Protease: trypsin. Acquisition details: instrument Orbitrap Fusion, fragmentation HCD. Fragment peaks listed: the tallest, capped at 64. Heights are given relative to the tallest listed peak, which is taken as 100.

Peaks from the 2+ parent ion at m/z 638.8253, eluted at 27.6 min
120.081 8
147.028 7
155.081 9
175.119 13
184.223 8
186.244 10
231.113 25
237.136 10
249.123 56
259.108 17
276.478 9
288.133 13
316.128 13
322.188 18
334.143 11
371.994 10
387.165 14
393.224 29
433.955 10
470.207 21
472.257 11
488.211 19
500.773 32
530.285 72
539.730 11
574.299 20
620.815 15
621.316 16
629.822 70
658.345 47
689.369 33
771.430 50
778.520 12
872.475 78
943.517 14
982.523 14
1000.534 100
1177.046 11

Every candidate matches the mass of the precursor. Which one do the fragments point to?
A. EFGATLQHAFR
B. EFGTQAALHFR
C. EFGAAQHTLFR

EFGATLQHAFR, option A. The matched b and y ions number 13 for A, 8 for B and 9 for C.

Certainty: high
Fragment matches: 120.081 [Imm-F] | 175.119 [y1] | 249.123 [a2] | 259.108 [b2-H2O] | 316.128 [b3-H2O] | 322.188 [y2] | 334.143 [b3] | 387.165 [b4-H2O] | 393.224 [y3] | 472.257 [y8^2] | 488.211 [b5-H2O] | 500.773 [y9^2] | 530.285 [y4] | 574.299 [y10^2] | 629.822 [p-H2O^2] | 658.345 [y5] | 771.430 [y6] | 872.475 [y7] | 943.517 [y8] | 982.523 [y9-H2O] | 1000.534 [y9]